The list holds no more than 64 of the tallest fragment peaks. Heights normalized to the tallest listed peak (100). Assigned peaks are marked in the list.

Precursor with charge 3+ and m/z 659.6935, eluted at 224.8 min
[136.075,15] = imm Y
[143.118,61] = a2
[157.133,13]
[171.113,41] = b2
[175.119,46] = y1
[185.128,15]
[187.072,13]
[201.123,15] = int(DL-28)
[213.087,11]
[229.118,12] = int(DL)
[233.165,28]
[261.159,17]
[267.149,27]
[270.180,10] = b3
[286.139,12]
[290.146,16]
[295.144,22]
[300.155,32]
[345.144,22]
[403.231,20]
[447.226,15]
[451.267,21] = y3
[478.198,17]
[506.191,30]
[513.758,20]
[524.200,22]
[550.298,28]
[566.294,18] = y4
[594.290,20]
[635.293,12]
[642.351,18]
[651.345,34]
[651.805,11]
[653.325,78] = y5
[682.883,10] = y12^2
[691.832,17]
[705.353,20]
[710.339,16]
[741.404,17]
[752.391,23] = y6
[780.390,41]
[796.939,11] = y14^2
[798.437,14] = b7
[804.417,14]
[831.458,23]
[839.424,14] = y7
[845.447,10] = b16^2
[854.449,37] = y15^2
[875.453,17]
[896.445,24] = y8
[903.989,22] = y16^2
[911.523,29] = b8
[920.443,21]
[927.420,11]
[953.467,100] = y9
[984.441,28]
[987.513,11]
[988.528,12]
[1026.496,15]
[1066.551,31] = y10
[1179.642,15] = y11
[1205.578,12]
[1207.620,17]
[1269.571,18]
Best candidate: GLVDLDK(cam)LLGGSVSDYIR
Estimated probability: 85%
Could also be: something else, probability 15%
Molecular formula: C87H145N23O29
Calculated mass: 1976.0579 Da
Intensity explained: 46%
Bond coverage: 15 of 17
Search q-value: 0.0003
Measured neutral mass: 1976.059 Da
Order not fixed by the main ion series: G1-L2, L5-D6

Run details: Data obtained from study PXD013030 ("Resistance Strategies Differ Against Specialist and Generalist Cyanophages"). Experimental condition: organism: Synechococcus; treatment: cyanophage infection. enzyme=trypsin. Spectra from Q Exactive, fragmentation method HCD.